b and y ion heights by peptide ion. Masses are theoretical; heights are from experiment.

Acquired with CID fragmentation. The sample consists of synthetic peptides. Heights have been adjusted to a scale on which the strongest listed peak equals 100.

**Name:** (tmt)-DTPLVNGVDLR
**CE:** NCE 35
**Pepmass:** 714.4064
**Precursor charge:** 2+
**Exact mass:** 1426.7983
	288.203(68) <y2+>
	345.197(16) <b1+>
	403.230(1) <y3+>
	443.261(1) <y8++>
	446.245(14) <b2+>
	542.311(1) <y10++>
	559.320(7) <y5+>
	656.382(15) <b4+>
	673.363(7) <y6+>
	755.450(19) <b5+>
	772.431(4) <y7+>
	869.493(7) <b6+>
	885.515(1) <y8+>
	926.514(4) <b7+>
	982.568(26) <y9+>
	1025.583(8) <b8+>
	1083.616(16) <y10+>
	1140.610(100) <b9+>
	1253.694(5) <b10+>

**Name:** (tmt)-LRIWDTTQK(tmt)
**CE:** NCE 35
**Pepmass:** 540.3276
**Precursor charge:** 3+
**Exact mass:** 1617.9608
	250.181(4) <b2++>
	303.195(1) <y3++>
	306.723(2) <b3++>
	343.254(1) <b1+>
	376.276(17) <y1+>
	399.763(4) <b4++>
	457.276(100) <b5++>
	499.355(3) <b2+>
	504.334(16) <y2+>
	507.800(8) <b6++>
	558.324(3) <b7++>
	605.382(12) <y3+>
	622.353(8) <b8++>
	638.864(2) <y8++>
	706.430(53) <y4+>
	821.457(4) <y5+>
	913.546(5) <b5+>

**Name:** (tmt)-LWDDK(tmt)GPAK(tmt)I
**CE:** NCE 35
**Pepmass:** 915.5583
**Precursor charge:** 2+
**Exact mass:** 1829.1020
	343.254(11) <b1+>
	489.360(9) <y2+>
	529.334(11) <b2+>
	536.368(67) <y6++>
	558.826(2) <b5++>
	560.397(3) <y3+>
	587.337(3) <b6++>
	593.882(49) <y7++>
	635.863(3) <b7++>
	644.361(70) <b3+>
	651.395(10) <y8++>
	657.450(16) <y4+>
	671.382(35) <b8++>
	714.471(29) <y5+>
	744.435(32) <y9++>
	759.387(100) <b4+>
	850.011(93) <b9++>
	1071.729(92) <y6+>
	1116.645(17) <b5+>
	1173.667(8) <b6+>
	1186.756(56) <y7+>
	1301.783(13) <y8+>
	1341.757(7) <b8+>
	1487.862(13) <y9+>

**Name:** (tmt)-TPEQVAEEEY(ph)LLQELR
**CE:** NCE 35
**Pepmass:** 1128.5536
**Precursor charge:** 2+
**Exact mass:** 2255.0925
	331.218(26) <b1+>
	417.246(9) <y3+>
	428.271(3) <b2+>
	545.304(20) <y4+>
	557.313(39) <b3+>
	636.797(1) <y9++>
	658.388(23) <y5+>
	685.372(49) <b4+>
	771.472(22) <y6+>
	784.440(57) <b5+>
	786.371(2) <y12++>
	850.401(2) <y13++>
	855.477(43) <b6+>
	914.922(8) <y14++>
	963.448(16) <y15++>
	984.520(59) <b7+>
	1014.502(41) <y7+>
	1113.562(19) <b8+>
	1143.545(16) <y8+>
	1242.605(31) <b9+>
	1272.587(5) <y9+>
	1401.630(8) <y10+>
	1472.667(98) <y11+>
	1485.635(14) <b10+>
	1571.735(37) <y12+>
	1598.719(17) <b11+>
	1699.794(4) <y13+>
	1711.803(20) <b12+>
	1828.836(23) <y14+>
	1839.861(12) <b13+>
	1925.889(100) <y15+>
	1968.904(17) <b14+>

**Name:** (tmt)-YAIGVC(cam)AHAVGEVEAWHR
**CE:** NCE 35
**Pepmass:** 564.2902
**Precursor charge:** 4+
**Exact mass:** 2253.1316
	285.151(5) <y4++>
	309.487(11) <y7+++>
	312.178(11) <y2+>
	399.206(11) <y6++>
	464.271(11) <b2+>
	492.238(5) <y8++>
	498.257(26) <y3+>
	507.905(11) <y13+++>
	540.928(11) <y14+++>
	541.773(16) <y9++>
	551.289(26) <b8++>
	569.294(11) <y4+>
	577.355(11) <b3+>
	586.808(16) <b9++>
	634.376(16) <b4+>
	636.342(26) <b10++>
	645.821(16) <y11++>
	664.853(16) <b11++>
	681.339(11) <y12++>
	694.014(5) <b17+++>
	698.337(26) <y5+>
	729.374(100) <b12++>
	733.445(11) <b5+>
	761.354(16) <y13++>
	778.908(47) <b13++>
	797.405(5) <y6+>
	843.430(32) <b14++>
	878.948(16) <b15++>

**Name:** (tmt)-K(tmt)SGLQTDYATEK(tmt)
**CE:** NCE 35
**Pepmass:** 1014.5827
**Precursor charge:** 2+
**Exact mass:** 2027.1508
	376.276(24) <y1+>
	505.318(11) <y2+>
	587.428(21) <b1+>
	594.853(11) <b7++>
	606.366(18) <y3+>
	674.460(7) <b2+>
	676.385(3) <b8++>
	677.403(12) <y4+>
	711.903(5) <b9++>
	731.482(5) <b3+>
	762.427(2) <b10++>
	826.948(8) <b11++>
	840.466(100) <y5+>
	844.566(10) <b4+>
	955.493(9) <y6+>
	972.624(15) <b5+>
	1056.541(13) <y7+>
	1073.672(6) <b6+>
	1184.600(6) <y8+>
	1188.699(99) <b7+>
	1297.684(3) <y9+>
	1351.762(11) <b8+>
	1354.705(13) <y10+>
	1422.799(13) <b9+>
	1441.737(24) <y11+>
	1523.847(5) <b10+>
	1652.890(17) <b11+>

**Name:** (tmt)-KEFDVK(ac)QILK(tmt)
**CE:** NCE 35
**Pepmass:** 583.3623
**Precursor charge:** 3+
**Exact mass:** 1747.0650
	358.265(1) <b1+>
	365.755(3) <y4++>
	375.205(3) <b4++>
	376.276(44) <y1+>
	424.739(3) <b5++>
	450.808(7) <y5++>
	487.308(3) <b2+>
	489.360(69) <y2+>
	509.792(22) <b6++>
	557.855(1) <y7++>
	573.821(23) <b7++>
	602.444(24) <y3+>
	630.363(100) <b8++>
	631.390(23) <y8++>
	634.376(2) <b3+>
	686.906(54) <b9++>
	695.911(2) <y9++>
	730.502(21) <y4+>
	749.403(5) <b4+>
	848.472(9) <b5+>
	900.608(2) <y5+>
	1018.577(5) <b6+>